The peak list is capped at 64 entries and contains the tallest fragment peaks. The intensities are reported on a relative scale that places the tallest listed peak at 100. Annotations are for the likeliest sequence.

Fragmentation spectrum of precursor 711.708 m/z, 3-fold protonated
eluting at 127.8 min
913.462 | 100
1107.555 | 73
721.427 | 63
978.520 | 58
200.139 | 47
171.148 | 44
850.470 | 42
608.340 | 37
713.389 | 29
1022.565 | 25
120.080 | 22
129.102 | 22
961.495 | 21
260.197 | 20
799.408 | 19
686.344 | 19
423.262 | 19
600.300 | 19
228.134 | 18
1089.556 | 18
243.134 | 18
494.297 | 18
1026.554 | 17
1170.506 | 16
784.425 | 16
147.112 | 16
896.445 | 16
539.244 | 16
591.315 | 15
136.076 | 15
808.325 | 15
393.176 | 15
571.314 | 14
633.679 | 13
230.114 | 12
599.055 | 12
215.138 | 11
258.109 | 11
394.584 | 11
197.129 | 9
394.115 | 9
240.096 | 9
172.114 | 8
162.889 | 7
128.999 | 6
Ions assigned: y1-18 (129.102), imm Y (136.076), y1 (147.112), a2 (200.139), int EI-28 (215.138), b2 (228.134), int EQ-28 (230.114), int EQ-18 (240.096), int EI (243.134), int EQ (258.109), y2 (260.197), y3 (423.262), y4 (494.297), y5-17 (591.315), b5 (600.300), y5 (608.340), b6 (713.389), y6 (721.427), b7 (784.425), y7 (850.470), b8-17 (896.445), b8 (913.462), y8-17 (961.495), y8 (978.520), b9 (1026.554), y9-18 (1089.556), y9 (1107.555)
Call: NIDKEIAEIEQEINAYLK, very high, 99%
Modified residues: none
Precursor neutral mass: 2132.102 Da

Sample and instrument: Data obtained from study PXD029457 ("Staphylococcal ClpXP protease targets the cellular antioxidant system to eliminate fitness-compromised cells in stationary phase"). Taxon: Staphylococcus aureus. Digested with trypsin. The peptides were measured on Orbitrap Fusion Lumos.